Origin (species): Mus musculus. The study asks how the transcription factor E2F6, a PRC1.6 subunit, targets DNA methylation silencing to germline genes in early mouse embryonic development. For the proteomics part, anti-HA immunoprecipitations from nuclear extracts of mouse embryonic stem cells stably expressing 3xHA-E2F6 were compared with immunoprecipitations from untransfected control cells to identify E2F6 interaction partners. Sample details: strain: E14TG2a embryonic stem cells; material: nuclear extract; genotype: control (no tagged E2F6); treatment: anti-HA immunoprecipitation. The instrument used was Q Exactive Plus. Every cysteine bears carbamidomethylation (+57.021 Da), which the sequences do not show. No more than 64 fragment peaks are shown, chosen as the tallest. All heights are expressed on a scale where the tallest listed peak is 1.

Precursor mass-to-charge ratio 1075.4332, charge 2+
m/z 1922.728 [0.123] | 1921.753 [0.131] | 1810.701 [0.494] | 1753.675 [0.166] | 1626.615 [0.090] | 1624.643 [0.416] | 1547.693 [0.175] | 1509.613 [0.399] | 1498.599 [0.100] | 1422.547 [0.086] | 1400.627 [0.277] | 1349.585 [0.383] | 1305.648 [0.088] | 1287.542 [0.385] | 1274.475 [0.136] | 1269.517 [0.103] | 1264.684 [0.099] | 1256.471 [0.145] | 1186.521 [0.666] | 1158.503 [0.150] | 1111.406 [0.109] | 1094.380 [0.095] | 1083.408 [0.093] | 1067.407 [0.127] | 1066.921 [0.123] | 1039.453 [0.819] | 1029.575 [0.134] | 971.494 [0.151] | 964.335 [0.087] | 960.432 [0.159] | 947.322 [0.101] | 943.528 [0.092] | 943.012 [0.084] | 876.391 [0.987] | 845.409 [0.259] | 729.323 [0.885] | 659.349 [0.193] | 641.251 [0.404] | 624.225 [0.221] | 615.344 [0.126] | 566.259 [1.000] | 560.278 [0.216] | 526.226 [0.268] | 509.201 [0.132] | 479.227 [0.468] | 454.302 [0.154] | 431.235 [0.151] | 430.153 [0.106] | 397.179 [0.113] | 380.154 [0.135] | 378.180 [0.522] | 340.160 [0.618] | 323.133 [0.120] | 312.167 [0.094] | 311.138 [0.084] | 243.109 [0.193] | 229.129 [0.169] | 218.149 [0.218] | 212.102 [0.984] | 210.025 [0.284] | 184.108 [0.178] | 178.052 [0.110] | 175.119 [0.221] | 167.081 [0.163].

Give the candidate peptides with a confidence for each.
* PNQGEDCYFYFYSTCAK (confidence 0.99)

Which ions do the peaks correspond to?
218.15 y2
378.18 y3
479.23 y4
566.26 y5
729.32 y6
876.39 y7
1039.45 y8
1186.52 y9
1349.59 y10
1509.61 y11
1624.64 y12
1753.68 y13
1810.70 y14
212.10 b2
340.16 b3
397.18 b4
526.23 b5
641.25 b6
1111.41 b9
1274.48 b10
323.13 b3-NH3
380.15 b4-NH3
509.20 b5-NH3
624.23 b6-NH3
947.32 b8-NH3
1094.38 b9-NH3
1256.47 b10-H2O
184.11 a2
312.17 a3
1083.41 a9
1066.92 precursor-NH3++
243.11 internal-NQ
311.14 internal-YF
430.15 internal-QGED
1067.41 precursor-NH3++ 13C

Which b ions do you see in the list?
b2, b3, b4, b5, b6, b9 and b10.

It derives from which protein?
Zinc finger CCCH domain-containing protein 11A (Zc3h11a, Q6NZF1), residues 2 to 18.